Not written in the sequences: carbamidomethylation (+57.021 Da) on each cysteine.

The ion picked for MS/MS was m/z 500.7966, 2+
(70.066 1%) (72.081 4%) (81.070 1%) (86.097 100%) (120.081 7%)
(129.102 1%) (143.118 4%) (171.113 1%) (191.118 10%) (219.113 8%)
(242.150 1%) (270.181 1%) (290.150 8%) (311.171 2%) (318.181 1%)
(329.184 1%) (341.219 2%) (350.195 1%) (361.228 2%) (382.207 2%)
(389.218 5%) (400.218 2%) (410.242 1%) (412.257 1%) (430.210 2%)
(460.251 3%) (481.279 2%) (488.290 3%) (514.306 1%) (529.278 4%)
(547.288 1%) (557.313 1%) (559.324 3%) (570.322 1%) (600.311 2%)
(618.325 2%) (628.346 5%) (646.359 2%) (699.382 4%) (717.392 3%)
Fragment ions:
ion	m/z
y2+ +DR	290.150
y4+ +LG	460.251
y5+ +S	547.288
y6+ +A	618.325
y5-H2O+	529.278
y6-H2O+	600.311
internal LG-CO	143.118
internal LG	171.113
internal ASLG	329.184
imm. L/I	86.097
Peptide call: RILASLGDR (prob. 55%)
Measured neutral mass: 999.579 Da

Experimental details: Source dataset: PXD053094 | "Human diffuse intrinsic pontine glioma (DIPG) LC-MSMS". The sample material stems from Homo sapiens. Sample conditions: material: anti-Flag immunoprecipitate from whole-cell lysate; extract: Flag affinity pull-down, SDS-PAGE gel bands. The digesting enzyme was trypsin. MS2 spectra: HCD, acquired on Q Exactive HF.